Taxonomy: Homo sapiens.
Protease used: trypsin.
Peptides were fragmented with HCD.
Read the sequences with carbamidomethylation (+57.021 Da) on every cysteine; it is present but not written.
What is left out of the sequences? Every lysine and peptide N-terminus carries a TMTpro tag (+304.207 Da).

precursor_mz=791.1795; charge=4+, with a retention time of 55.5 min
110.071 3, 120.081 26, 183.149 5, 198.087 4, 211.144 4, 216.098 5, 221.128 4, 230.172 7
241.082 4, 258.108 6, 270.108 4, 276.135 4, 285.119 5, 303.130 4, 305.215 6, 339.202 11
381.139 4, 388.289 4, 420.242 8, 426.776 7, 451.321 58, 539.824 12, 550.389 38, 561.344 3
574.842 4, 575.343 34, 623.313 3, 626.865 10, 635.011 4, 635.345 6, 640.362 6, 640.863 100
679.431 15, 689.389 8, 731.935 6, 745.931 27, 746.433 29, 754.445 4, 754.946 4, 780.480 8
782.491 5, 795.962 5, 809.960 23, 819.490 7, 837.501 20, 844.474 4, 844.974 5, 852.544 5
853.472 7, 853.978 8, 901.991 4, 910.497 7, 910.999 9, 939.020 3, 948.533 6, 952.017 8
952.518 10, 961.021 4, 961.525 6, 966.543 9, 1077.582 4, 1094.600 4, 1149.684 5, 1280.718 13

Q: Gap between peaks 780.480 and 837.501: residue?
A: The separation is 57.021, consistent with glycine (G) at residue mass 57.021.

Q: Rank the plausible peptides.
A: {"DKPEAMPLQSNTFQEGTEVK": "very strong, 99%"}

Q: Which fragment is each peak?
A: 120.081 -> immonium F; 183.149 -> internal PL-CO; 198.087 -> internal QS-H2O; 211.144 -> internal PL; 216.098 -> internal QS; 258.108 -> internal QE; 276.135 -> internal FQ; 285.119 -> internal SNT-H2O; 303.130 -> internal SNT; 305.215 -> cleaved tag; 339.202 -> internal PLQ; 420.242 -> b1; 426.776 -> b2++; 451.321 -> y1; 539.824 -> b4++; 550.389 -> y2; 575.343 -> b5++; 640.863 -> b6++; 679.431 -> y3; 689.389 -> b7++; 745.931 -> b8++; 746.433 -> b8++ isotope; 780.480 -> y4; 809.960 -> b9++; 819.490 -> y5-H2O; 837.501 -> y5; 844.474 -> b10-H2O++; 844.974 -> b10-H2O++ isotope; 852.544 -> b2; 853.472 -> b10++; 853.978 -> b10++ isotope; 901.991 -> b11-NH3++; 910.497 -> b11++; 910.999 -> b11++ isotope; 948.533 -> y6-H2O; 952.017 -> b12-H2O++; 952.518 -> b12-NH3++; 961.021 -> b12++; 961.525 -> b12++ isotope; 966.543 -> y6; 1077.582 -> y7-NH3; 1094.600 -> y7; 1149.684 -> b5; 1280.718 -> b6

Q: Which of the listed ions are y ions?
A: y1, y2, y3, y4, y5, y6 and y7.